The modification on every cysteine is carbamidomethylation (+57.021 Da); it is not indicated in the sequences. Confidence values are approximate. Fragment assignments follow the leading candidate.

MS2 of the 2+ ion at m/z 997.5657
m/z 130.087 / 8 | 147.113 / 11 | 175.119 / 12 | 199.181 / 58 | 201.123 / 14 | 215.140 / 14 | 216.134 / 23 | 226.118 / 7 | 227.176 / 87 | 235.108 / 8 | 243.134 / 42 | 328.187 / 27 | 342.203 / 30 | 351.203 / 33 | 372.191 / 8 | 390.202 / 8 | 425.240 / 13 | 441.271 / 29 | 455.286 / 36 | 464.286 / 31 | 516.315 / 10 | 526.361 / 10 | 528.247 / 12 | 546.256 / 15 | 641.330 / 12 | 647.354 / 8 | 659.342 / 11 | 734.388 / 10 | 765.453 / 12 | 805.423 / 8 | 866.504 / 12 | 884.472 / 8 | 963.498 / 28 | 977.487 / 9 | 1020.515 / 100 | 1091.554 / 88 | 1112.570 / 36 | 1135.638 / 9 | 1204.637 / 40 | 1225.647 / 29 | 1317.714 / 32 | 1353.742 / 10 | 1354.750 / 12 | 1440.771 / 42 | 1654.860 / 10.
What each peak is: 130.087 = y1-NH3, 147.113 = y1, 199.181 = a2, 227.176 = b2, 328.187 = internal IDV, 342.203 = internal LID, 351.203 = y3, 441.271 = internal LIDV, 455.286 = b4, 464.286 = y4, 765.453 = y7, 866.504 = y8, 884.472 = y16++, 1112.570 = y10, 1225.647 = y11, 1353.742 = y12, 1354.750 = y12 13C, 1440.771 = y13, 1654.860 = y15
Shortlist:
1. ILIDVSKIDMTTTVLGFK	very high, 99%
Monoisotopic mass: 1993.1170 Da
Precursor mass error: -0.1 ppm
Matched intensity: 49%
Bonds covered: 12 of 17
Observed mass: 1993.117 Da
Residues the ladder does not order: D9-M10, T12-V14, G16-F17
Looks chimeric with: ELFSSILLAGGTASMQQLK, 2+, precursor 997.53. Ions: 243.134 = b2, 390.202 = b3, 516.315 = y4, 647.354 = y5, 734.388 = y6, 805.423 = y7, 963.498 = y9, 1020.515 = y10, 1091.554 = y11, 1204.637 = y12, 1317.714 = y13

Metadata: The biological material was derived from Cajanus cajan. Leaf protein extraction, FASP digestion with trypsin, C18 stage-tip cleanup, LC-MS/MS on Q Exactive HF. Conditions of this sample: material: leaf. enzyme=trypsin. The spectra were recorded on Q Exactive HF.